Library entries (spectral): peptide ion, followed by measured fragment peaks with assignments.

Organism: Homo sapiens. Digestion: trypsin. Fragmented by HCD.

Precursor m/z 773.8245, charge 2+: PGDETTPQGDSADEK
(102.055,2) (imm E)
(115.564,1)
(126.091,1)
(127.087,2) (a2)
(129.102,7) (y1-H2O)
(130.086,8) (y1-NH3)
(147.113,11) (y1)
(155.081,5) (b2)
(155.678,1)
(198.124,2) (internal-PQ-CO)
(199.476,1)
(209.945,1)
(226.118,2) (internal-PQ)
(229.672,1)
(239.482,1)
(240.136,2)
(245.077,7) (internal-DE)
(258.144,13) (y2-H2O)
(270.108,31) (b3)
(276.156,17) (y2)
(302.099,2) (internal-GDE)
(314.135,2)
(336.119,6)
(353.148,5)
(371.155,11) (a4)
(385.135,2)
(391.181,3) (y3)
(398.168,6) (internal-PQGD)
(399.151,28) (b4)
(429.161,2)
(437.164,1)
(473.709,2) (y9^2)
(482.188,13) (b5-H2O)
(500.199,8) (b5)
(539.213,7)
(549.251,18) (y5)
(557.222,2)
(565.225,10)
(583.236,17) (b6-H2O)
(601.245,15) (b6)
(671.264,15)
(721.300,15) (y7)
(742.818,3)
(743.308,2)
(752.308,2)
(755.817,8)
(757.903,2)
(764.820,7) (precursor-H2O^2)
(765.317,11) (precursor-NH3^2)
(800.310,2)
(818.314,2)
(826.353,2) (b8)
(832.323,5) (y8-NH3)
(849.347,3)
(928.404,3) (y9-H2O)
(929.392,2) (y9-NH3)
(946.409,100) (y9)
(970.783,2)
(998.398,3) (b10)
(1047.459,18) (y10)
(1148.501,14) (y11)
(1149.525,11)
(1189.815,2)
(1236.429,2)
(1271.496,6) (b13)
(1278.554,2)
(1392.586,3) (y13)
(1400.551,2) (b14)
(1449.600,3) (y14)
(1450.599,3) (y14 M+1)
Probability: 90%